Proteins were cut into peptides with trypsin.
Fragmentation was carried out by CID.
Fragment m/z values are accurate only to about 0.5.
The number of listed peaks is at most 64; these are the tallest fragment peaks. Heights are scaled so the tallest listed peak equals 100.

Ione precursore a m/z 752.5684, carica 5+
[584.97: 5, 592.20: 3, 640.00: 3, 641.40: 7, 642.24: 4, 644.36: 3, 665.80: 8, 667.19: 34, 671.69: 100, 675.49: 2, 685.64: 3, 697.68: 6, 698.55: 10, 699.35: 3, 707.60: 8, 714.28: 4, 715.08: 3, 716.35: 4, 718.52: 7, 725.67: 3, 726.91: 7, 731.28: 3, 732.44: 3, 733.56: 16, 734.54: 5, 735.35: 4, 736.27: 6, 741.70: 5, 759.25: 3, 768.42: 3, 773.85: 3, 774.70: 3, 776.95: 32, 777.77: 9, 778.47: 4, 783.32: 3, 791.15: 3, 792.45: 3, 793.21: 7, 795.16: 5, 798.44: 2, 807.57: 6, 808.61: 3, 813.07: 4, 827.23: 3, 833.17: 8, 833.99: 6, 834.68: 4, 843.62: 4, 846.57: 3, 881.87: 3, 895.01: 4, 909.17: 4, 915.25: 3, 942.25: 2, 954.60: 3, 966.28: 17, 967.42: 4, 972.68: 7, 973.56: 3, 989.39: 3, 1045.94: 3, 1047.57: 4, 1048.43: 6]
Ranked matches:
#1 (+57.02)-C(+57.02)C(+57.02)TLPEDQRLPC(+57.02)VEDYLSAILNRVC(+57.02)LLHEK	0.30
Explained peaks: {"592.20": "b4+", "665.80": "b10++", "733.56": "y12++", "776.95": "y13++", "966.28": "b15++"}